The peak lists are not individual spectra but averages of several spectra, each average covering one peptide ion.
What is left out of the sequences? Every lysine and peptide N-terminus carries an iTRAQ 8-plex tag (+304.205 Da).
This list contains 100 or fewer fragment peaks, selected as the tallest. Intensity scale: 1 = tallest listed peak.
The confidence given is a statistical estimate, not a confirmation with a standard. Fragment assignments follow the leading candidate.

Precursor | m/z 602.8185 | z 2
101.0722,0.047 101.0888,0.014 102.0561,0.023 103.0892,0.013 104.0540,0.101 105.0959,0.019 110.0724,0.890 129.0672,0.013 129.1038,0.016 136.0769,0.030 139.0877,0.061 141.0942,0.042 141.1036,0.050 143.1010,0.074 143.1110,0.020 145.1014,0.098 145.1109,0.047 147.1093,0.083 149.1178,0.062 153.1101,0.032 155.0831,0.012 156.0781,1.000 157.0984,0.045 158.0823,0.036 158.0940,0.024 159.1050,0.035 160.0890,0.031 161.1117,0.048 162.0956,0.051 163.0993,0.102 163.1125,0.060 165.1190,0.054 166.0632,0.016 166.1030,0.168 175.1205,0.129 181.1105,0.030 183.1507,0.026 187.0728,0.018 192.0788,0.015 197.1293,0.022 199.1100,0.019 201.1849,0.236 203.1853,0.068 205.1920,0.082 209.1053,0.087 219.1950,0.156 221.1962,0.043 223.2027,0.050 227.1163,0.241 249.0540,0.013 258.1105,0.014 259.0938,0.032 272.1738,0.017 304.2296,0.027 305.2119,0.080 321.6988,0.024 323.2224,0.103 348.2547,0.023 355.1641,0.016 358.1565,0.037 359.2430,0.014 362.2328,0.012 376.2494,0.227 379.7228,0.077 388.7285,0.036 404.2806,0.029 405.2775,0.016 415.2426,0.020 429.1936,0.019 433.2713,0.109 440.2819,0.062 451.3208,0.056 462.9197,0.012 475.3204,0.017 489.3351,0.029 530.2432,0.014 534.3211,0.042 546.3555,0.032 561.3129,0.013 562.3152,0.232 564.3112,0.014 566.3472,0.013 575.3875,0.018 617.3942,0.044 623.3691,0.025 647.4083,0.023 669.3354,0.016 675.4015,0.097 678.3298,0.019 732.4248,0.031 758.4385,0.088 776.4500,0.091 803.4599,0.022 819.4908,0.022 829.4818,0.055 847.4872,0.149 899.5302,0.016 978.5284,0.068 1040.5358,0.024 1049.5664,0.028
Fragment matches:
- y1, 156.08
- y2, 227.12
- y3, 358.16
- y4, 429.19
- y5, 530.24
- b1, 376.25
- b2, 433.27
- b3, 562.32
- b4, 675.40
- b5, 776.45
- b6, 847.49
- b7, 978.53
- b8, 1049.57
- y2-H2O, 209.11
- b5-H2O, 758.44
- b6-H2O, 829.48
- a1, 348.25
- a2, 405.28
- a3, 534.32
- a4, 647.41
- a6, 819.49
- internal-GE, 187.07
- imm(E), 102.06
- imm(M), 104.05
- imm(H), 110.07
- intact tag, 305.21
Rank 1: AGEITAMAH
Assignment confidence: 99%
Lower-ranked matches: none close
Molecular formula: C44[13C]7H85N14[15N]O16S
Monoisotopic mass: 1203.6225 Da
Matched intensity: 54%
Protein's organism: Escherichia coli

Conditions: The sample derives from Escherichia coli. The experiment used HCD for fragmentation.